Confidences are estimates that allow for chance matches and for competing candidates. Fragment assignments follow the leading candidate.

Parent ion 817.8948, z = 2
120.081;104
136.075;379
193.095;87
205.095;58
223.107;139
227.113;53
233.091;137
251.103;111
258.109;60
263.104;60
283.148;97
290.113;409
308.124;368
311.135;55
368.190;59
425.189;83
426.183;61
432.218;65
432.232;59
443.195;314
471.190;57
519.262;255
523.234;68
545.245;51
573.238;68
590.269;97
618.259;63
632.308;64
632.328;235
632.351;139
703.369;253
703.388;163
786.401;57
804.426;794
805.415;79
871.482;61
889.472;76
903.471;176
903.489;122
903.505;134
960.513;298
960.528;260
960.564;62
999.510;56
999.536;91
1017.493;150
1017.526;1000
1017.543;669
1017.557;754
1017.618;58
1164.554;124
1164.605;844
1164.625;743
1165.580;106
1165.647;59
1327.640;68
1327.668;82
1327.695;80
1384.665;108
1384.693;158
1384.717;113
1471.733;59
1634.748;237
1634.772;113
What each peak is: {"120.081": "imm F", "136.075": "imm Y", "223.107": "a2", "233.091": "b2-18", "251.103": "b2", "258.109": "y2-18", "290.113": "b3-18", "308.124": "b3", "432.218": "y3", "443.195": "a4", "471.190": "b4", "519.262": "y4", "618.259": "b5", "632.328": "y5", "703.369": "y6", "786.401": "y7-18", "804.426": "y7", "903.489": "y8", "960.513": "y9", "999.510": "y10-18", "1017.526": "y10", "1164.605": "y11", "1327.668": "y12", "1384.693": "y13", "1471.733": "y14"}
Proposed peptides: {"YSGYFGGVTALSREQ": "99%"}
Modified residues: none; Calculated mass: 1633.7736 Da; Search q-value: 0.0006; Source protein: Beta-1,4-galactosyltransferase 4 (B4GALT4, O60513); Protein positions: 228-242; Organism: Homo sapiens; Neutral mass: 1633.775 Da; Order not fixed by the main ion series: R13-Q15

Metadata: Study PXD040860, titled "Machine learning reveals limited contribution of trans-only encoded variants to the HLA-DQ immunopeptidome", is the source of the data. Sample: Homo sapiens. The spectra come from peptides that were not subjected to protease digestion. MS instrument: TripleTOF 5600.